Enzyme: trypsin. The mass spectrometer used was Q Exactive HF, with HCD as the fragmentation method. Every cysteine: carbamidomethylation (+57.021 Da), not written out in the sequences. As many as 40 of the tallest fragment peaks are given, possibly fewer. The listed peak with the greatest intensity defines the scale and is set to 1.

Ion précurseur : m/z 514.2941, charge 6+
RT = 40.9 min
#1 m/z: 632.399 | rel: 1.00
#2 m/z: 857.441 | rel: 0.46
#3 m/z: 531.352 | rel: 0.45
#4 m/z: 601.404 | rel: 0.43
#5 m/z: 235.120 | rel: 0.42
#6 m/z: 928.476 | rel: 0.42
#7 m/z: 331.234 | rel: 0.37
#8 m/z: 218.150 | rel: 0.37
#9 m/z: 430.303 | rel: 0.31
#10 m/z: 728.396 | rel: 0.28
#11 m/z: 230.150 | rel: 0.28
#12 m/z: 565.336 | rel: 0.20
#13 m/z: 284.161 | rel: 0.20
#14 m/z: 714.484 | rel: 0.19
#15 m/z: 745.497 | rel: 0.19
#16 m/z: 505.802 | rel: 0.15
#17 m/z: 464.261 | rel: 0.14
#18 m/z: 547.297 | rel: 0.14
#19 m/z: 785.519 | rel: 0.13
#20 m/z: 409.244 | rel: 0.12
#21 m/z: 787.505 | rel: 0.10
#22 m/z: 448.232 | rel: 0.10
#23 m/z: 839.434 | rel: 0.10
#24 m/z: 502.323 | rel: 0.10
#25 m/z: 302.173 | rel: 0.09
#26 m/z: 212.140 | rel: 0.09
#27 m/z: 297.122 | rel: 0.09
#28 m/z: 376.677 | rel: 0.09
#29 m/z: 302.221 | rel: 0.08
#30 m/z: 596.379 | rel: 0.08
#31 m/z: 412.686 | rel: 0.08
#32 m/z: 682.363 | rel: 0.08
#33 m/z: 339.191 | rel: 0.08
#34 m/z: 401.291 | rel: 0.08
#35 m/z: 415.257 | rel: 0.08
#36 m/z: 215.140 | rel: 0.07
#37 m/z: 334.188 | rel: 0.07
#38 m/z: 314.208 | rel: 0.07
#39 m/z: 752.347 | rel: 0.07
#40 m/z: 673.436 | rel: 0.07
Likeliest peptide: TKPHVNVGTIGHVDHGKTTLTAAITTVLAK
How sure: 90%
Modifications: none
Share of listed intensity explained: 58%
Bond coverage: 9 of 29
Order not shown by the fragments: T1-K2, P3-H4, V5-N6, V7-D14, H15-I24, A29-K30
Peaks accounted for:
#1 m/z: 632.399 | rel: 1.00 | assignment: y6
#2 m/z: 857.441 | rel: 0.46 | assignment: ?
#3 m/z: 531.352 | rel: 0.45 | assignment: y5
#4 m/z: 601.404 | rel: 0.43 | assignment: ?
#5 m/z: 235.120 | rel: 0.42 | assignment: internal PH
#6 m/z: 928.476 | rel: 0.42 | assignment: ?
#7 m/z: 331.234 | rel: 0.37 | assignment: y3
#8 m/z: 218.150 | rel: 0.37 | assignment: y2
#9 m/z: 430.303 | rel: 0.31 | assignment: y4
#10 m/z: 728.396 | rel: 0.28 | assignment: b14 2+
#11 m/z: 230.150 | rel: 0.28 | assignment: b2
#12 m/z: 565.336 | rel: 0.20 | assignment: ?
#13 m/z: 284.161 | rel: 0.20 | assignment: internal TTV-H2O
#14 m/z: 714.484 | rel: 0.19 | assignment: ?
#15 m/z: 745.497 | rel: 0.19 | assignment: ?
#16 m/z: 505.802 | rel: 0.15 | assignment: ?
#17 m/z: 464.261 | rel: 0.14 | assignment: b4
#18 m/z: 547.297 | rel: 0.14 | assignment: internal PHVNV
#19 m/z: 785.519 | rel: 0.13 | assignment: ?
#20 m/z: 409.244 | rel: 0.12 | assignment: ?
#21 m/z: 787.505 | rel: 0.10 | assignment: ?
#22 m/z: 448.232 | rel: 0.10 | assignment: internal PHVN
#23 m/z: 839.434 | rel: 0.10 | assignment: ?
#24 m/z: 502.323 | rel: 0.10 | assignment: ?
#25 m/z: 302.173 | rel: 0.09 | assignment: internal TTV
#26 m/z: 212.140 | rel: 0.09 | assignment: b2-H2O
#27 m/z: 297.122 | rel: 0.09 | assignment: ?
#28 m/z: 376.677 | rel: 0.09 | assignment: ?
#29 m/z: 302.221 | rel: 0.08 | assignment: ?
#30 m/z: 596.379 | rel: 0.08 | assignment: ?
#31 m/z: 412.686 | rel: 0.08 | assignment: ?
#32 m/z: 682.363 | rel: 0.08 | assignment: ?
#33 m/z: 339.191 | rel: 0.08 | assignment: b6 2+
#34 m/z: 401.291 | rel: 0.08 | assignment: ?
#35 m/z: 415.257 | rel: 0.08 | assignment: internal ITTV
#36 m/z: 215.140 | rel: 0.07 | assignment: internal TI
#37 m/z: 334.188 | rel: 0.07 | assignment: internal PHV
#38 m/z: 314.208 | rel: 0.07 | assignment: y3-NH3
#39 m/z: 752.347 | rel: 0.07 | assignment: ?
#40 m/z: 673.436 | rel: 0.07 | assignment: ?